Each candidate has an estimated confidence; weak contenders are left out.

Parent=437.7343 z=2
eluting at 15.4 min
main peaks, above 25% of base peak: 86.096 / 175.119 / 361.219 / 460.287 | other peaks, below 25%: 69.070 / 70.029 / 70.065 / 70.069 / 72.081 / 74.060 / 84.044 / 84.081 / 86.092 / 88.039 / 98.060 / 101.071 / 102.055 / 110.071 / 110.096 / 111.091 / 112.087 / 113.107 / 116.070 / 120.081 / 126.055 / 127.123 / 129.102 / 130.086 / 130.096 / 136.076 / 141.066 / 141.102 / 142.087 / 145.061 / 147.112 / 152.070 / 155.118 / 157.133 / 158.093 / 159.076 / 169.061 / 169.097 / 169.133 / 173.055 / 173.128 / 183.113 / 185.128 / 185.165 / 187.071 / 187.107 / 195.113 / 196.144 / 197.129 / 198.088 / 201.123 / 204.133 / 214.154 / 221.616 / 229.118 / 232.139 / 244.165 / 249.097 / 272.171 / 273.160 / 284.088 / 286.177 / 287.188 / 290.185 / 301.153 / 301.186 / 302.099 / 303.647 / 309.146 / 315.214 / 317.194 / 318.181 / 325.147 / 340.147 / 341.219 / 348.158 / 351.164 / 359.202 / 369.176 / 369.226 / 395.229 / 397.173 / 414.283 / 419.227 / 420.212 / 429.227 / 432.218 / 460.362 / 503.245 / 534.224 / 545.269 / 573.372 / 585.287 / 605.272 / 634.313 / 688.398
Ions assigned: 86.096 (Imm-L/I) | 460.287 (y3) | 175.119 (y1) | 361.219 (y2) | 72.081 (Imm-V) | 201.123 (int(DI-CO)) | 102.055 (a1) | 84.044 (Imm-E-H2O) | 88.039 (Imm-D) | 284.088 (b3-H2O) | 573.372 (y4) | 169.061 (b2-H2O) | 397.173 (b4-H2O) | 229.118 (int(DI)) | 302.099 (b3) | 688.398 (y5) | 158.093 (y1-NH3) | 145.061 (int(GD-CO)) | 159.076 (a2) | 112.087 (Imm-R-NH3) | 187.071 (b2) | 173.055 (int(GD)) | 287.188 (y4 2+) | 286.177 (int(VK[Carboxymethyl]))
Sequences that fit:
1) EGDIVK[Carboxymethyl]R, 0.75

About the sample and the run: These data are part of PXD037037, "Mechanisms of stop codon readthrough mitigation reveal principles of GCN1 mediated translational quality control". Species listed for the study: Caenorhabditis elegans and Homo sapiens. Digestion of the proteins employed trypsin. Instrument = Q Exactive HF; fragmentation = HCD.